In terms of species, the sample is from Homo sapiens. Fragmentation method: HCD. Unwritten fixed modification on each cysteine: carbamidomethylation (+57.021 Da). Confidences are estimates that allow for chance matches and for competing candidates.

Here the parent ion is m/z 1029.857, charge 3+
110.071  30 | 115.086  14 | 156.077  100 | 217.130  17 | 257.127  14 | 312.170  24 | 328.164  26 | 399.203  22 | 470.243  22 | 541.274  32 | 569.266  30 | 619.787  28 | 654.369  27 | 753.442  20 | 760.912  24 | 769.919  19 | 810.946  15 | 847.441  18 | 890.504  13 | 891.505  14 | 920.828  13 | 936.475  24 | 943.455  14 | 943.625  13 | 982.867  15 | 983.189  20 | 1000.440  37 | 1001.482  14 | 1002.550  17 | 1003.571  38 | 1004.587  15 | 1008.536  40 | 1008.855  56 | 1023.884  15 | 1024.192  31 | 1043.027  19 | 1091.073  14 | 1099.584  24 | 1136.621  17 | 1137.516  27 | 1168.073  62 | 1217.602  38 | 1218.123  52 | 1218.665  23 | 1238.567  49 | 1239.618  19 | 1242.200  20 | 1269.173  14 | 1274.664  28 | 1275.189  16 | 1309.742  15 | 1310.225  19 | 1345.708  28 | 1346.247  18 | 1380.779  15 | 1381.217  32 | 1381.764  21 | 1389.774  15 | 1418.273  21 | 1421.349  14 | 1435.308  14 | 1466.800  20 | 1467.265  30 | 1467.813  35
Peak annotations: 156.077 (y1), 1168.073 (y22++), 1238.567 (y12), 1008.536 (prec-CH4SO+++), 1217.602 (y23++), 1003.571 (b11), 1000.440 (y10), 541.274 (b7), 1024.192 (prec-NH3+++), 569.266 (y11++), 110.071 (imm H), 619.787 (y12++), 1137.516 (y11), 654.369 (b8), 328.164 (b4), 760.912 (b16-H2O++), 312.170 (y3), 399.203 (b5), 470.243 (b6), 753.442 (b9), 1043.027 (y20++), 769.919 (b16++), 847.441 (y17++), 1023.884 (prec-H2O+++), 943.455 (y9), 115.086 (a2), 891.505 (b10 isotope), 257.127 (int. AGQ), 890.504 (b10)
Top candidate: AAGQAAALVHIYLDGSVLVTHGGIEM(ox)GQGVH
Conf.: 90%
PTMs: oxidation on M26
Chemical formula: C135H215N39O42S
Theoretical neutral mass: 3086.5608 Da
Share of listed intensity explained: 53%
Observed mass: 3086.549 Da